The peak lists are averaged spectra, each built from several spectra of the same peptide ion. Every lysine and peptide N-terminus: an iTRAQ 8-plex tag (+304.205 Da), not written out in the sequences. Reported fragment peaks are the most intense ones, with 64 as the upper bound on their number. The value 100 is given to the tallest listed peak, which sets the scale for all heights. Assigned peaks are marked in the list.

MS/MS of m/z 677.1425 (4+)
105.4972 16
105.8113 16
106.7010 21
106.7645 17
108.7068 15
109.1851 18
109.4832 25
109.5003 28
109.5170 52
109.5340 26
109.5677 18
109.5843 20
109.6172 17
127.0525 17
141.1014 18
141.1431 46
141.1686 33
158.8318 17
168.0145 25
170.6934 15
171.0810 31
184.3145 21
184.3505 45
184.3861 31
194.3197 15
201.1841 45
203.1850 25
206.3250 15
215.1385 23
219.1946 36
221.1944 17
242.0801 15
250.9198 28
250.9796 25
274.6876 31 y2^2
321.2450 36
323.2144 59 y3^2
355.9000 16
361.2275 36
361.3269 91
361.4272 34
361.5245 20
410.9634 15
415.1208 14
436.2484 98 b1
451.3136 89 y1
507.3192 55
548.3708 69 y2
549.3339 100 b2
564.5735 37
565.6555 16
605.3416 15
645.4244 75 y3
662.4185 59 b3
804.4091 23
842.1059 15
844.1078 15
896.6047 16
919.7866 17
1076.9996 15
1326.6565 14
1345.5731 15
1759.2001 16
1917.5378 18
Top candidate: MIIVGSITGNTNTLAGNVPPK - strong, 90%
Modified residues: only the fixed ones | Calculated mass: 2704.5407 Da | Share of listed intensity explained: 30% | Bonds covered: 6 of 20 | Taxon: Arabidopsis thaliana

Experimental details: Origin (species): Arabidopsis thaliana. Fragmentation technique: HCD.